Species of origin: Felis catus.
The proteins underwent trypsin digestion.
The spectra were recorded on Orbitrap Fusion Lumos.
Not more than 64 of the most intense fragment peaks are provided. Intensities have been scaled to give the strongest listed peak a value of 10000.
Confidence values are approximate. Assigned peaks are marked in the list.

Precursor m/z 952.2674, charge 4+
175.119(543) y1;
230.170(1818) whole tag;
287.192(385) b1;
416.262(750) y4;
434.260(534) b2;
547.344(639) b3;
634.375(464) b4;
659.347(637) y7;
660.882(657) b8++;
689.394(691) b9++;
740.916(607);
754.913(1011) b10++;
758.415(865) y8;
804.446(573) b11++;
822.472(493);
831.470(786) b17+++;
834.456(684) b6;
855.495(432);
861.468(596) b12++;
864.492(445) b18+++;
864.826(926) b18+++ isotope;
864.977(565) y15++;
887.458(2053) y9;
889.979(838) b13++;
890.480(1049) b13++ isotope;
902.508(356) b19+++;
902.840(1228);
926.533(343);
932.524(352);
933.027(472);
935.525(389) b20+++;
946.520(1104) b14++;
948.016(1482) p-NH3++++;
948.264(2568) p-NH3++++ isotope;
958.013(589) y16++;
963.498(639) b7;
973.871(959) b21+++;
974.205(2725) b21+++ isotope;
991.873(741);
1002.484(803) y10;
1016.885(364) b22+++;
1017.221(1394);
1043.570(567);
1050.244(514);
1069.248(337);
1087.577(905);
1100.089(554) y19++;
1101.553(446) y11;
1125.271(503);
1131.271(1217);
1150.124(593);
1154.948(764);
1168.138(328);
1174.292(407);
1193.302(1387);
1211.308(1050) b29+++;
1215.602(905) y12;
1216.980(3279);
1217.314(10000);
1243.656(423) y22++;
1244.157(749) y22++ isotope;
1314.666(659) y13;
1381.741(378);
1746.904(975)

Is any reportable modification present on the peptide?
Yes, the peptide carries a TMT 6/10/11-plex tag on the N-terminus, a TMT 6/10/11-plex tag on K8 and a TMT 6/10/11-plex tag on K17.

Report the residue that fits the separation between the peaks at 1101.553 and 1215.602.
Measured gap 114.049 versus residue mass 114.043: a match to asparagine (N).

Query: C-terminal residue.
The residue is arginine (R).

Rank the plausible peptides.
[+229.1629]-GFLSAEEK[+229.1629]GMVNGLWGK[+229.1629]VNVDEVGGEALGR
P(correct): 99%